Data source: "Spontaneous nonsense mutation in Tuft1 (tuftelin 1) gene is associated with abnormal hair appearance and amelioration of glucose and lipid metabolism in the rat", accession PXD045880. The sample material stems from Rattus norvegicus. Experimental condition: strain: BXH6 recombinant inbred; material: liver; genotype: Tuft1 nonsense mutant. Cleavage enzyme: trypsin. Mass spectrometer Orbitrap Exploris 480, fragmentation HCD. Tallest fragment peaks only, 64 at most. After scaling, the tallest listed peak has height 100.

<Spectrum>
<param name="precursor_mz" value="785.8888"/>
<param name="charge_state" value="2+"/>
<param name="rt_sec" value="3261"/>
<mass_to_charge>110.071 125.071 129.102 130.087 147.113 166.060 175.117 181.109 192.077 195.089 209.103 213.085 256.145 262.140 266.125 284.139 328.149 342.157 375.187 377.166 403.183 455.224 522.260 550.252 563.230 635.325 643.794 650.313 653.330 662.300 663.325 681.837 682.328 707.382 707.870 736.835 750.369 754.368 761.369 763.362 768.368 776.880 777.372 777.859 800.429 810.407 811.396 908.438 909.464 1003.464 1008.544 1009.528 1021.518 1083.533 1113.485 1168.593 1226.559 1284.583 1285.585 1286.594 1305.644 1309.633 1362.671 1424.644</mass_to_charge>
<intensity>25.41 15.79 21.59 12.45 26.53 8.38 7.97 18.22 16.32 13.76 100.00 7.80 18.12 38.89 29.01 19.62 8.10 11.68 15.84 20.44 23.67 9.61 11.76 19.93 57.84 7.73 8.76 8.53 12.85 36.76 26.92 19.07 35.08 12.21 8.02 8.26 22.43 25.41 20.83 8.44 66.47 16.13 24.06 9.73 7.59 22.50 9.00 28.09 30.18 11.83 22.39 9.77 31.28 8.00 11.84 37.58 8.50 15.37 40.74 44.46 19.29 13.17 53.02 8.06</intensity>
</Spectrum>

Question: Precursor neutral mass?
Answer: From (m/z − 1.00728) × 2 we get 1569.763 Da.

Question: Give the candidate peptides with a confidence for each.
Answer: AHGHFLFVVGEDDK - very strong, 99%

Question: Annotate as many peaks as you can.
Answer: imm(H) = 110.071; y1-H2O = 129.102; y1-NH3 = 130.087; y1 = 147.113; a2 = 181.109; int. HG = 195.089; b2 = 209.103; y2 = 262.140; b3 = 266.125; int. GHF = 342.157; a4 = 375.187; y3 = 377.166; b4 = 403.183; a5 = 522.260; b5 = 550.252; y5 = 563.230; y11++ = 653.330; y6 = 662.300; y12++ = 681.837; y13++ = 750.369; y7 = 761.369; precursor-H2O++ = 776.880; precursor-NH3++ = 777.372; b7 = 810.407; y8 = 908.438; b8 = 909.464; b9 = 1008.544; y9 = 1021.518; y10 = 1168.593; y11 = 1305.644; b12 = 1309.633; y12 = 1362.671; b13 = 1424.644

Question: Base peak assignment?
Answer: m/z 209.103 corresponds to b2, i.e. the first 2 residues (AH), charge 1+.

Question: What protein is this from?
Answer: Bile acid-CoA:amino acid N-acyltransferase (Baat, Q63276), residues 316 to 329.